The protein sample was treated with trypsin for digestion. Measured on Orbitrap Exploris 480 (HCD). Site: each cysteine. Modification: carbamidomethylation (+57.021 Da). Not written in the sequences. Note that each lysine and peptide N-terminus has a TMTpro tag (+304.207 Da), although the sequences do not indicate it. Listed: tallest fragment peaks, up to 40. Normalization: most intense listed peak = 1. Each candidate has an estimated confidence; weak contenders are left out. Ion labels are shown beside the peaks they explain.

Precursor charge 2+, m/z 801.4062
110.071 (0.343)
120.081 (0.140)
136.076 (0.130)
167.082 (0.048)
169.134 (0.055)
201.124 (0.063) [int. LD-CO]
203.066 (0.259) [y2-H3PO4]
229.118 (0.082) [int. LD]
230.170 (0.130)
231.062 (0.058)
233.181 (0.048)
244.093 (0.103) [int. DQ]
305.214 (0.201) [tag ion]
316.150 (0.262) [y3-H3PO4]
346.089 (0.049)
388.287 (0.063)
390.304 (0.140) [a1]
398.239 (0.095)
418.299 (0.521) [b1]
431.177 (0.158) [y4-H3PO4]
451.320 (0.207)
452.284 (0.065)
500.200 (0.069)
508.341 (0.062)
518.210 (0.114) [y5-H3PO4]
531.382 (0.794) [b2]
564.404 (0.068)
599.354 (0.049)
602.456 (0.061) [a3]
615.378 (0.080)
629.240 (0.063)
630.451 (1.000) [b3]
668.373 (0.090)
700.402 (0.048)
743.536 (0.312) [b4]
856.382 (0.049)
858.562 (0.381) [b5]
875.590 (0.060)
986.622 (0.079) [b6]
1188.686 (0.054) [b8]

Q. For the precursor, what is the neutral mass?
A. 1600.798 Da, i.e. (m/z − 1.00728) × 2.

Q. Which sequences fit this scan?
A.
1. IIVLDQSDLS[Phospho]D 99%

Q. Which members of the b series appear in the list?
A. b1, b2, b3, b4, b5, b6 and b8.